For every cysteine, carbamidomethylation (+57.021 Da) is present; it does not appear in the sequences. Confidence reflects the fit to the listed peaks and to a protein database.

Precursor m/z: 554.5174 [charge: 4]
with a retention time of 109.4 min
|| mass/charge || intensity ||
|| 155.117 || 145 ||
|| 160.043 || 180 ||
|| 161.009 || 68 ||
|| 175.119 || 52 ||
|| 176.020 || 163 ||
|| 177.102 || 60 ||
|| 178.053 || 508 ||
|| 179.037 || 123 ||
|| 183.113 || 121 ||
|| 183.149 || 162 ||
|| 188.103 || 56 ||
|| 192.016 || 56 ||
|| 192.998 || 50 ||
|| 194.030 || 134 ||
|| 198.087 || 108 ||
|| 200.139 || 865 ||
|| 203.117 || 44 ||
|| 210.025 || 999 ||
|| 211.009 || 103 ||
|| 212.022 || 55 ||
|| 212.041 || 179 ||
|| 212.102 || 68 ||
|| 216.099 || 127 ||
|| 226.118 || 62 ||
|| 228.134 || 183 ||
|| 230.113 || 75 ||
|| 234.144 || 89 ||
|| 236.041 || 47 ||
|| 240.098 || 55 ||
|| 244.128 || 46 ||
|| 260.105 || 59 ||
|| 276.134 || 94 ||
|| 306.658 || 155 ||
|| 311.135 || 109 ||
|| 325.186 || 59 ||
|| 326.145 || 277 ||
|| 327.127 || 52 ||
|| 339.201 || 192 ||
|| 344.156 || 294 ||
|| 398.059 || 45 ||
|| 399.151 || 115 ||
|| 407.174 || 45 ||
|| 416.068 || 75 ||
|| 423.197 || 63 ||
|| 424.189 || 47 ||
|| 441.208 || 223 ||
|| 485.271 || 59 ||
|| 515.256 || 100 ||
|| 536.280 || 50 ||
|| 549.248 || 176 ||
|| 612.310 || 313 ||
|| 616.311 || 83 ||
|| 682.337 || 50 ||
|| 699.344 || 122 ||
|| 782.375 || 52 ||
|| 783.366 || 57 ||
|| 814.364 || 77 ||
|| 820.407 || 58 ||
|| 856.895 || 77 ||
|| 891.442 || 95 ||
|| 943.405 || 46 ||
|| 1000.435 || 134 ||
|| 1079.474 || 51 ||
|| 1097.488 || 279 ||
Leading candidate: NIAGFMQDKLPGEDSPSGHSK (almost certain)
PTMs: none; Chemical formula: C94H147N27O33S; Calculated monoisotopic mass: 2214.0375 Da; Bond coverage: 10 of 20; Precursor neutral mass: 2214.040 Da
Interpreted peaks: 200.139 (a2), 612.310 (y6), 1097.488 (y11), 228.134 (b2), 549.248 (y11^2), 306.658 (y6^2), 1000.435 (y10), 699.344 (y7), 399.151 (internal-PGED), 515.256 (y5), 276.134 (internal-AGF), 234.144 (y2), 856.895 (y16^2), 814.364 (y8), 177.102 (y3-H2O^2), 485.271 (internal-QDKL), 782.375 (y15-H2O^2), 1079.474 (y11-H2O), 943.405 (y9), 407.174 (internal-FMQ)

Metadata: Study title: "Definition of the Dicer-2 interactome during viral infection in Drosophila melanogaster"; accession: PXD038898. The sample was prepared from Drosophila melanogaster. Sample conditions: material: whole adult flies; extract: anti-GFP immunoprecipitate. Digestion protease: trypsin. What were the spectra measured on? Q Exactive.